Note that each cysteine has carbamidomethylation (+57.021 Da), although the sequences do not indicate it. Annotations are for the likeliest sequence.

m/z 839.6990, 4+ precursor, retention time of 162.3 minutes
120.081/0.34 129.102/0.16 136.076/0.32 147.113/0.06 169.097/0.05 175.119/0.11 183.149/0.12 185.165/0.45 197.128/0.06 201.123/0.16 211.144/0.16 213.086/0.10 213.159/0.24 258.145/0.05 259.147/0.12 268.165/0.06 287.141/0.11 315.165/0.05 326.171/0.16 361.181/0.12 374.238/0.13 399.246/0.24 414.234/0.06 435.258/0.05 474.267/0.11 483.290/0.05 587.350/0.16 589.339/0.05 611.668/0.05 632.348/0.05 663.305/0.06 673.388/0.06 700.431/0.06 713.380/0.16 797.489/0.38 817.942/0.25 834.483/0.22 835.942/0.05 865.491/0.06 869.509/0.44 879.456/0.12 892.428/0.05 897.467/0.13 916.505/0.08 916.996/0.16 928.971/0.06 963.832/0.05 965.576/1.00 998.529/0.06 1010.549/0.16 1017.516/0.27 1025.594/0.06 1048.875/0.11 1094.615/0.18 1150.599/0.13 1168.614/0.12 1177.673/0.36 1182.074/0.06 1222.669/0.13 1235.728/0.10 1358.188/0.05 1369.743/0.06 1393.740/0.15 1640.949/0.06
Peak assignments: y1+ +R (175.12), y3+ +GE (361.18), y4+ +I (474.27), y5+ +L (587.35), y6+ +L (700.43), y7+ +P (797.49), y7++ (399.25), y9+ +PA (965.58), y9++ (483.29), y10+ +E (1094.62), y11+ +Q (1222.67), y12+ +F (1369.74), b7+ (713.38), b9+ +PS (897.47), b10+ +I (1010.55), b12+ +AS (1168.61), b9-H2O+ (879.46), b12-H2O+ (1150.60), b13-H2O++ (632.35), b18-NH3++ (928.97), internal PA (169.10), internal PL-CO (183.15), internal SI (201.12), internal PL (211.14), internal GSI (258.15), imm F (120.08)
Call: KPTGSIEPSIASLFNTTELFQEPAPLLIGER (prob. 90%)
Modified residues: none | Error: -1.3 ppm | Backbone bonds with an ion: 14 of 30 | Measured neutral mass: 3354.767 Da | Order not shown by the fragments: K1-E7, P8-S9, A11-S12, L13-L19, P23-A24, G29-E30

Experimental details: For digestion, trypsin was used.